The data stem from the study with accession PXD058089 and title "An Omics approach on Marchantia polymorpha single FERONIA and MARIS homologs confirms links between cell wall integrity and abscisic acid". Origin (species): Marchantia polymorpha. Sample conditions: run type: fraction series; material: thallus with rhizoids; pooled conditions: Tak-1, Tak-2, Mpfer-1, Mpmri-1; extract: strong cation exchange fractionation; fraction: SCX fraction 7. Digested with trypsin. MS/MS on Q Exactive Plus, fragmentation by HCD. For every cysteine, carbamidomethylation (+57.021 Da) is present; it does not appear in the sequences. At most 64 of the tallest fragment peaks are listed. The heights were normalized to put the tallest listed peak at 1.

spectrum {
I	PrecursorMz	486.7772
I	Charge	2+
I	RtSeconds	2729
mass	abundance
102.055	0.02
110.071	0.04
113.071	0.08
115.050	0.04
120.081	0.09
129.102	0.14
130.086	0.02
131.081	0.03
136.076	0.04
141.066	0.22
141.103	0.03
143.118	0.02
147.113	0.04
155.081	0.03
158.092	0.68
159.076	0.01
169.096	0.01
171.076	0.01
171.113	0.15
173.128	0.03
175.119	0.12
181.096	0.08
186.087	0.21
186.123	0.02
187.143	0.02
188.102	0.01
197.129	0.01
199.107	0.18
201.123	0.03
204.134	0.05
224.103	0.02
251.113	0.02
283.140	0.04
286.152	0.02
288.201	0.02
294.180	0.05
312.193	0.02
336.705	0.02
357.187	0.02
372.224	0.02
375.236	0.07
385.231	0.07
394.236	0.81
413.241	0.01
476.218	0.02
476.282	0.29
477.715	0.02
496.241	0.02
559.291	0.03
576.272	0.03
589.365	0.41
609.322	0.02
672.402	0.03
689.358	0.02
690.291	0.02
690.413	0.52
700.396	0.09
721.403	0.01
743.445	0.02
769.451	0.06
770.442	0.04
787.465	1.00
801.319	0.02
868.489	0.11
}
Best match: NAPTLTSIR
ID confidence: firm
Mods: none
Theoretical neutral mass: 971.5400 Da
Precursor error: -0.2 ppm
Backbone bonds with an ion: 7 of 8
Taxon: Marchantia polymorpha
Observed mass: 971.540 Da
Stretches of unproven order: N1-A2
Matched peaks:
mz,ion
787.465,y7
394.236,y7^2
158.092,a2
690.413,y6
589.365,y5
476.282,y4
186.087,b2
199.107,int PT
171.113,int PT-CO
175.119,y1
181.096,int PT-H2O
385.231,y7-H2O^2
375.236,y3
769.451,y7-H2O
294.180,int PTL-H2O
283.140,b3
770.442,y7-NH3
173.128,int SI-CO
201.123,int SI
672.402,y6-H2O
141.103,int AP-CO
312.193,int PTL
288.201,y2
336.705,y6-H2O^2
413.241,int PTLT
169.096,int AP